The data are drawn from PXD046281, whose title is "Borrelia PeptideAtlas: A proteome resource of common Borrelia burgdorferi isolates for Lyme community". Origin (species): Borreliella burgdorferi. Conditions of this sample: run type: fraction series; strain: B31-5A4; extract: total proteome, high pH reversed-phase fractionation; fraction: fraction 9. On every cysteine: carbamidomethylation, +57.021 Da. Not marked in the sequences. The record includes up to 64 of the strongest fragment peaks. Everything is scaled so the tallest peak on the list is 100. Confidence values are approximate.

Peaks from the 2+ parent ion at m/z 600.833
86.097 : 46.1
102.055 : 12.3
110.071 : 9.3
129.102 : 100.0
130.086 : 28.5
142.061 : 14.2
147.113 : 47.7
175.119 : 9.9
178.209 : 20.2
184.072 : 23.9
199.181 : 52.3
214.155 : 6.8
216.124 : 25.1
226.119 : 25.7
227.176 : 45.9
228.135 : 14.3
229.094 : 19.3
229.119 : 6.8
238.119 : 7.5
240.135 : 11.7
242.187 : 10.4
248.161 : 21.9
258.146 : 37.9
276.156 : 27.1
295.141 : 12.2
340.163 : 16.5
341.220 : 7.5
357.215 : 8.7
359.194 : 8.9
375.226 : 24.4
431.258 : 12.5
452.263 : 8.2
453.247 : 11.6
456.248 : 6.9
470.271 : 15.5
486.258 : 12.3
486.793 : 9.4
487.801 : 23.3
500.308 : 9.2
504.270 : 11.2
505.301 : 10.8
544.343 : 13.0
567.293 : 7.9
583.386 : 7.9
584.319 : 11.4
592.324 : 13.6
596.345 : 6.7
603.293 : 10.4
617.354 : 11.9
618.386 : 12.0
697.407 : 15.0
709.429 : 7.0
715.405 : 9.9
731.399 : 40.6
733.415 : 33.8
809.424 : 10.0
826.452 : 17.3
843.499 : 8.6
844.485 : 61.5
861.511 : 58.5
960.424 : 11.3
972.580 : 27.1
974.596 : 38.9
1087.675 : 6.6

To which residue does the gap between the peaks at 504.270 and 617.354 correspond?
With a residue mass of 113.084, leucine or isoleucine (L/I) matches the gap of 113.084.

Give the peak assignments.
immonium L/I	86.097
immonium E	102.055
y1-18	129.102
y1-17	130.086
y1	147.113
b2	229.094
y2-18	242.187
b3-17	340.163
internal-INI	341.220
y3-18	357.215
y3	375.226
b4-18	452.263
b4-17	453.247
b4	470.271
y4-18	486.258
y8^2	486.793
y4	504.270
b5-17	567.293
b5	584.319
precursor-17^2	592.324
y5	617.354
b6	697.407
y6	731.399
b7-17	809.424
b7	826.452
y7	844.485
y8	972.580

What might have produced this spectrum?
NNKINIEN[Deamidated]IK (prob. 0.99)